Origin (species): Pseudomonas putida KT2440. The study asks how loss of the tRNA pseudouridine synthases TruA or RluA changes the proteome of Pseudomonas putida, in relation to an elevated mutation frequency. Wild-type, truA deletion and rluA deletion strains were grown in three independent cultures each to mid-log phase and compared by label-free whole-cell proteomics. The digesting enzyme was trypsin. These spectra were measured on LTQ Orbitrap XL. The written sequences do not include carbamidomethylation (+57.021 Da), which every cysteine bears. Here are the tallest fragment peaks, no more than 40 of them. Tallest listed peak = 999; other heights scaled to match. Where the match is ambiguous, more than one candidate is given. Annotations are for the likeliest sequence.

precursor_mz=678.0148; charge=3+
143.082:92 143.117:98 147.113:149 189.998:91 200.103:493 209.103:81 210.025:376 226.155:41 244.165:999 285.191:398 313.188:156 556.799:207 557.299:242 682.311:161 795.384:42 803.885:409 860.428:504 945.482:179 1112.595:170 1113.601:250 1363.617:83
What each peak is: {"y1": 147.11, "y2": 244.17, "y15^2+": 803.89, "y16^2+": 860.43, "y18^2+": 945.48, "b2": 143.08, "b3": 200.10, "b4": 313.19, "y2-H2O": 226.16, "y15-NH3^2+": 795.38, "a4": 285.19, "internal HA": 209.10}
Peptide candidates:
1. AAGLLNEQHAGHSFGANIPK | probable, 90%
Precursor error: -3.0 ppm
Matched intensity: 68%
Backbone bonds with an ion: 6 of 19
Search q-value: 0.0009
Protein: Phosphomethylpyrimidine synthase (thiC, Q88DA5)
Position in protein: 170-189
Protein's organism: Pseudomonas putida